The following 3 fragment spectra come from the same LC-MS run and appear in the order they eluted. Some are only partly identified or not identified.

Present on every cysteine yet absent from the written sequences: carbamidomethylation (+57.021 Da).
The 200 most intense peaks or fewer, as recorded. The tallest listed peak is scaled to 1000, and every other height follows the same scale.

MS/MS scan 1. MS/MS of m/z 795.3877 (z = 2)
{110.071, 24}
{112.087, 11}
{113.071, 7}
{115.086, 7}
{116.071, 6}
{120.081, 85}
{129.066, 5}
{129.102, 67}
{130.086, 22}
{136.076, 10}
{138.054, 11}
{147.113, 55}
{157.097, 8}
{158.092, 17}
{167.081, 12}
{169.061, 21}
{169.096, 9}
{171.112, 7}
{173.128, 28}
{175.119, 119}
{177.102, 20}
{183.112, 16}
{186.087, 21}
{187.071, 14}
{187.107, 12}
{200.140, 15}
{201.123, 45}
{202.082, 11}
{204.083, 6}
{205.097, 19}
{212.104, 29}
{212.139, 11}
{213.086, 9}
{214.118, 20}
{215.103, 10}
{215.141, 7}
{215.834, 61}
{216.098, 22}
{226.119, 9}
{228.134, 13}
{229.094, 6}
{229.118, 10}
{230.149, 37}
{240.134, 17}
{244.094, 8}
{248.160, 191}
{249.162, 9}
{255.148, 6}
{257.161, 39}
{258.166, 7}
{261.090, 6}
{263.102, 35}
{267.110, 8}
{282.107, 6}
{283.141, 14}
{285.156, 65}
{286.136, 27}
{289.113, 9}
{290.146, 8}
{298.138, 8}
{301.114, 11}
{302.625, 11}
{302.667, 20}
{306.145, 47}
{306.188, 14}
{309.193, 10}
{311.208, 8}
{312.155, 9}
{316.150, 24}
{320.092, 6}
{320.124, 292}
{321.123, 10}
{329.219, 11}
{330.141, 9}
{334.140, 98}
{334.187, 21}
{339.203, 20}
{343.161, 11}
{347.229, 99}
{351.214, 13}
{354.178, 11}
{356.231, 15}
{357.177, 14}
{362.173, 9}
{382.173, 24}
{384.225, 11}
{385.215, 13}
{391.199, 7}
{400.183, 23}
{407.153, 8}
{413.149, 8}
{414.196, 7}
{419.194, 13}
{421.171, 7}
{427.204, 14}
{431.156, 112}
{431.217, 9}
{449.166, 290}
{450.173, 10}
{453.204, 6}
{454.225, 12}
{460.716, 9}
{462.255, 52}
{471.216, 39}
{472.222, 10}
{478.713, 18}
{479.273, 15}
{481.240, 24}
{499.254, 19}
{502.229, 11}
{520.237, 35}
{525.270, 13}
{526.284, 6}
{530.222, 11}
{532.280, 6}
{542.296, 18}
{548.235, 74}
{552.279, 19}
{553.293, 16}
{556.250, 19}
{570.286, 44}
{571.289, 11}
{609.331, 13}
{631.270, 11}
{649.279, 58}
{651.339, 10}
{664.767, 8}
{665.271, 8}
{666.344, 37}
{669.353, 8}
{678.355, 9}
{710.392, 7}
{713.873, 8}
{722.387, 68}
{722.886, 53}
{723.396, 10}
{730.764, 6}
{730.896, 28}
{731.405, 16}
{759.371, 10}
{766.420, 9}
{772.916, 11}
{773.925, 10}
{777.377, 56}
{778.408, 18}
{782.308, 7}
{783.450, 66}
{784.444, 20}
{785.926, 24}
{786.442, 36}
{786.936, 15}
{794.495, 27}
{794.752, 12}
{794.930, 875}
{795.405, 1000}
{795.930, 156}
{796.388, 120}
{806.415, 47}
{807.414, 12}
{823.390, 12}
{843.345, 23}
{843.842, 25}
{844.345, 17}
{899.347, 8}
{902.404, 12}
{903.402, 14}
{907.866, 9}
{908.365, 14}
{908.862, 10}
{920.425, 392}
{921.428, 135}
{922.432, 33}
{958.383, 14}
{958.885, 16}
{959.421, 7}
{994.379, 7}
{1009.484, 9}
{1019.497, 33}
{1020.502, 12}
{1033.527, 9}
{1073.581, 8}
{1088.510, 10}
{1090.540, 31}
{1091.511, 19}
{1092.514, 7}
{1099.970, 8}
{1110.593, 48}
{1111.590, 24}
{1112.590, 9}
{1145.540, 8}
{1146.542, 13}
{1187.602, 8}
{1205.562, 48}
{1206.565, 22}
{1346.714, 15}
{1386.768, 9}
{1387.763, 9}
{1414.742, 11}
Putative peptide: VGGAVDAVPGSTGGMGTR with an M+1 precursor 90%
Ions assigned: 175.119 (y1+), 920.425 (y10+), 460.716 (y10++), 1019.497 (y11+), 1090.540 (y12+), 1205.562 (y13+), 157.097 (b2+), 214.118 (b3+), 285.156 (b4+), 384.225 (b5+), 499.254 (b6+), 570.286 (b7+), 669.353 (b8+), 766.420 (b9+), 158.092 (y1-NH3+), 902.404 (y10-H2O+), 903.402 (y10-NH3+), 481.240 (b6-H2O+), 552.279 (b7-H2O+), 651.339 (b8-H2O+), 129.102 (a2+), 257.161 (a4+), 356.231 (a5+), 542.296 (a7+), 186.087 (int(GGA)), 216.098 (int(TGG)), 228.134 (int(GAV)), 343.161 (int(GAVD)), 357.177 (int(AVDA)), 400.183 (int(PGSTG)), 112.087 (imm(R-NH3)), 258.166 (a4+ iso1), 571.289 (b7+ iso1), 921.428 (y10+ iso1), 922.432 (y10+ iso2), 1020.502 (y11+ iso1), 1206.565 (y13+ iso1)

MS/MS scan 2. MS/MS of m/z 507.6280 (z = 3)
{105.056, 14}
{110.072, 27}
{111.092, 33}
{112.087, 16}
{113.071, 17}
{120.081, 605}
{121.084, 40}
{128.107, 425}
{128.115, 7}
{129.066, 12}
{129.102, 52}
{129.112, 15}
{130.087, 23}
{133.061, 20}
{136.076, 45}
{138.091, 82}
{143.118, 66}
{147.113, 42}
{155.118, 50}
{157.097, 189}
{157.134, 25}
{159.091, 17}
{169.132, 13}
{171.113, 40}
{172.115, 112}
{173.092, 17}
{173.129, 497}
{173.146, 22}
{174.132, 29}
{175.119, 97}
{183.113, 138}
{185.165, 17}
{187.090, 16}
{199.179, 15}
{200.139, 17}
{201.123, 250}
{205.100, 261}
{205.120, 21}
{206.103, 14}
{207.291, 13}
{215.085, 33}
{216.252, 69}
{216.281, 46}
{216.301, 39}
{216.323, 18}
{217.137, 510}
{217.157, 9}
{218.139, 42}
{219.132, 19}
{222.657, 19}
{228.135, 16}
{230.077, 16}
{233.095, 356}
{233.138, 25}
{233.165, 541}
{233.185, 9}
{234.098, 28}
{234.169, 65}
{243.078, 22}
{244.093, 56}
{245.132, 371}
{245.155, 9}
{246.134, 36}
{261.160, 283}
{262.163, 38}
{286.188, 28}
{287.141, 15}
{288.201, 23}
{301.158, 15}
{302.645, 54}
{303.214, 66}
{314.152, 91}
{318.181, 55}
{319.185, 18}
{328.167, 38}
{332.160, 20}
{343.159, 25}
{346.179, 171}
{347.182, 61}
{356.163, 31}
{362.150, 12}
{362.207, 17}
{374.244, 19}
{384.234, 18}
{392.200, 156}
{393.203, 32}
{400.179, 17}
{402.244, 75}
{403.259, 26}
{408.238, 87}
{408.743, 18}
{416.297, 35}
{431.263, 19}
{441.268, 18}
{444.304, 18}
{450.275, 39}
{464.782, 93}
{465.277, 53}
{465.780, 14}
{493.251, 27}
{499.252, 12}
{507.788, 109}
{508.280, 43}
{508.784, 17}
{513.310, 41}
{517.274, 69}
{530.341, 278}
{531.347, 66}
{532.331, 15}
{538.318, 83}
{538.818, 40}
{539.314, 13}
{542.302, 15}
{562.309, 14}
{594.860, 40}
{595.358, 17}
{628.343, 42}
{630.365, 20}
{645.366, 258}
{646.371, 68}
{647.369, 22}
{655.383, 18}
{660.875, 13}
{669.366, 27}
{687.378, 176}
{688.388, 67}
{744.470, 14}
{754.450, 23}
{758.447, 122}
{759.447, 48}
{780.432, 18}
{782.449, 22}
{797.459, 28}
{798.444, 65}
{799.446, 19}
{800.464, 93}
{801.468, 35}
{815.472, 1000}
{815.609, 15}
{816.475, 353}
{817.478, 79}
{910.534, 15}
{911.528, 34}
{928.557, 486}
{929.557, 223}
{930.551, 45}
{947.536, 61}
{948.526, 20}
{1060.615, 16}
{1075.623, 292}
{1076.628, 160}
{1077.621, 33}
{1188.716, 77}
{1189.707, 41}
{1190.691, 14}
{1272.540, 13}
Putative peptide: VTMLFLGLDNIRK with an M+1 precursor 99%
Ions assigned: 147.113 (y1+), 303.214 (y2+), 416.297 (y3+), 530.341 (y4+), 645.366 (y5+), 758.447 (y6+), 815.472 (y7+), 408.238 (y7++), 928.557 (y8+), 464.782 (y8++), 1075.623 (y9+), 538.318 (y9++), 1188.716 (y10+), 594.860 (y10++), 201.123 (b2+), 332.160 (b3+), 687.378 (b12++), 129.102 (y1-H2O+), 130.087 (y1-NH3+), 286.188 (y2-NH3+), 200.139 (y3-NH3++), 513.310 (y4-NH3+), 628.343 (y5-NH3+), 797.459 (y7-H2O+), 798.444 (y7-NH3+), 911.528 (y8-NH3+), 183.113 (b2-H2O+), 314.152 (b3-H2O+), 173.129 (a2+), 143.118 (int(LG-CO)), 171.113 (int(LG)), 205.100 (int(TM-CO)), 215.085 (int(TM-H2O)), 217.137 (int(ML-CO)), 228.135 (int(NI)), 230.077 (int(DN)), 233.095 (int(TM)), 233.165 (int(LF-CO)), 245.132 (int(ML)), 261.160 (int(LF)), 318.181 (int(FLG)), 328.167 (int(TML-H2O)), 343.159 (int(LDN)), 346.179 (int(TML)), 374.244 (int(LFL)), 384.234 (int(NIR)), 392.200 (int(MLF)), 400.179 (int(GLDN)), 431.263 (int(LFLG)), 493.251 (int(TMLF)), 112.087 (imm(R-NH3)), 120.081 (imm(F)), 121.084 (imm(F) iso1), 174.132 (a2+ iso1), 206.103 (int(TM-CO) iso1), 218.139 (int(ML-CO) iso1), 234.169 (int(LF-CO) iso1), 246.134 (int(ML) iso1), 262.163 (int(LF) iso1), 319.185 (int(FLG) iso1), 347.182 (int(TML) iso1), 393.203 (int(MLF) iso1), 408.743 (y7++ iso1), 531.347 (y4+ iso1), 538.818 (y9++ iso1), 539.314 (y9++ iso2), 595.358 (y10++ iso1), 646.371 (y5+ iso1), 647.369 (y5+ iso2), 759.447 (y6+ iso1), 799.446 (y7-NH3+ iso1), 816.475 (y7+ iso1), 817.478 (y7+ iso2), 929.557 (y8+ iso1), 1076.628 (y9+ iso1)

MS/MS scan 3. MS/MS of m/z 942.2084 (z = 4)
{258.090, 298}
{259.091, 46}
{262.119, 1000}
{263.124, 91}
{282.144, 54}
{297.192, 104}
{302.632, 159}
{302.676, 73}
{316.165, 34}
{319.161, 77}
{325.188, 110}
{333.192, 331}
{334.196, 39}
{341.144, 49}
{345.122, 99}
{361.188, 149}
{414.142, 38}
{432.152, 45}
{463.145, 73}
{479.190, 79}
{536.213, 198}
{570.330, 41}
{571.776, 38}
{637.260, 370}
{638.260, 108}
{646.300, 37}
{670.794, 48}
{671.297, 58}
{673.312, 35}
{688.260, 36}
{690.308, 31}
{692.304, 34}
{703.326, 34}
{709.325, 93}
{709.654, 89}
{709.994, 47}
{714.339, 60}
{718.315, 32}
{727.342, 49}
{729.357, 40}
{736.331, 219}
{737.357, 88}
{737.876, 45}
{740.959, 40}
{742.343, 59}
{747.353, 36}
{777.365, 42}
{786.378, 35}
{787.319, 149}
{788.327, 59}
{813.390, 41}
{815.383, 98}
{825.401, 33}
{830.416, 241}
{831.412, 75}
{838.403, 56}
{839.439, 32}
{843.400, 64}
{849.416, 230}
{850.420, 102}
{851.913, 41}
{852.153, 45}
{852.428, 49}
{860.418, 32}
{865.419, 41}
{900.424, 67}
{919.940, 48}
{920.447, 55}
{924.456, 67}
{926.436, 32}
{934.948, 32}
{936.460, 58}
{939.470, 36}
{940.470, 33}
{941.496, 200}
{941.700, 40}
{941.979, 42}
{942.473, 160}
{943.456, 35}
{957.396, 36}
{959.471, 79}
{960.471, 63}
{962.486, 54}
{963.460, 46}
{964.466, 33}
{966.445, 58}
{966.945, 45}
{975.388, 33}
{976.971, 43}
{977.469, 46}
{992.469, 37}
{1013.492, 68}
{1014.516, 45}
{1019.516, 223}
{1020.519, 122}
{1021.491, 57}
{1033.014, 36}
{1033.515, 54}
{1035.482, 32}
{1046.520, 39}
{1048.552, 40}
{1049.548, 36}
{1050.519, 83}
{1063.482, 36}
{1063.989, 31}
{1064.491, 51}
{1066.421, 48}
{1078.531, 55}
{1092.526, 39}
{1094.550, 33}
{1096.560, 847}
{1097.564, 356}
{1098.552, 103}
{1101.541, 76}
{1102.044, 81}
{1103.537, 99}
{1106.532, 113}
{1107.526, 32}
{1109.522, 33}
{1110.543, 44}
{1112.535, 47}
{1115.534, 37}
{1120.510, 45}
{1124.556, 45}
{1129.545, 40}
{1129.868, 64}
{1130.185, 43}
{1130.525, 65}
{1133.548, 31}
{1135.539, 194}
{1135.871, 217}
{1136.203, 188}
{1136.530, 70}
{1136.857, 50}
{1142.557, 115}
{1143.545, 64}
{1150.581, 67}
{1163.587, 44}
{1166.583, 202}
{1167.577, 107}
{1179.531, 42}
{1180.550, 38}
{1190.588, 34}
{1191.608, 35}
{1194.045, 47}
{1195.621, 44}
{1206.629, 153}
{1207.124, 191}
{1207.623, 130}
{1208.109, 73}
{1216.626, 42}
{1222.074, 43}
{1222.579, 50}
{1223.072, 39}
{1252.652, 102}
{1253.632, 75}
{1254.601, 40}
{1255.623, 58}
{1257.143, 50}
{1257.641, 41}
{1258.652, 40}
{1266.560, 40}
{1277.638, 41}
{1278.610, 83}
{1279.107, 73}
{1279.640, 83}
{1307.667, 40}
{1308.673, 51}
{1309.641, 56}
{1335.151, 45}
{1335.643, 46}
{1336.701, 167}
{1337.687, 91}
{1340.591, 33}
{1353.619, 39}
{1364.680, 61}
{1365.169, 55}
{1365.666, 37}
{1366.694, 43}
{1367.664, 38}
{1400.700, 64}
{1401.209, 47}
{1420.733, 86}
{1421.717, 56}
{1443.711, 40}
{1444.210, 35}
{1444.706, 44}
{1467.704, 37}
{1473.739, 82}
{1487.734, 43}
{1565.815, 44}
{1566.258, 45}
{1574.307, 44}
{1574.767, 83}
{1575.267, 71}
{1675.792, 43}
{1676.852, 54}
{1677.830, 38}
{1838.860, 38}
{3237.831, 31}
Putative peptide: GGFVPCSSSSANTTPIHLIYSDHGLFGILVTGCDGK with an M+1 precursor 75% / GGFVPCSSSSAN(+0.98)TTPIHLIYSDHGLFGILVTGCDGK 20%
The 1 Da shift has two readings: isotope or deamidation.
Ions assigned, assuming the first: 319.161 (y3+), 479.190 (y4+), 536.213 (y5+), 637.260 (y6+), 736.331 (y7+), 849.416 (y8+), 962.486 (y9+), 1019.516 (y10+), 1166.583 (y11+), 1336.701 (y13+), 1473.739 (y14+), 1675.792 (y16+), 838.403 (y16++), 1838.860 (y17+), 919.940 (y17++), 1033.014 (y19++), 1101.541 (y20++), 1206.629 (y22++), 1257.143 (y23++), 1307.667 (y24++), 1364.680 (y25++), 1443.711 (y27++), 1135.539 (y32+++), 262.119 (b3+), 361.188 (b4+), 718.315 (y7-H2O+), 786.378 (y15-NH3++), 1092.526 (y20-H2O++), 333.192 (a4+), 345.122 (int(PCS)), 432.152 (int(PCSS)), 263.124 (b3+ iso1), 334.196 (a4+ iso1), 638.260 (y6+ iso1), 850.420 (y8+ iso1), 920.447 (y17++ iso1), 1020.519 (y10+ iso1), 1033.515 (y19++ iso1), 1102.044 (y20++ iso1), 1135.871 (y32+++ iso1), 1136.203 (y32+++ iso2), 1136.530 (y32+++ iso3), 1167.577 (y11+ iso1), 1207.124 (y22++ iso1), 1207.623 (y22++ iso2), 1257.641 (y23++ iso1), 1444.210 (y27++ iso1), 1444.706 (y27++ iso2)

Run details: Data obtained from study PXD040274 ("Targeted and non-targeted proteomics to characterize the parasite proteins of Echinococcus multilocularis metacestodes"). The sample analysed here came from Echinococcus multilocularis. Sample conditions: material: metacestode vesicle tissue; method: nanoLC C18, Q Exactive, data-dependent label-free. Proteolytic enzyme: trypsin. Ions fragmented via HCD.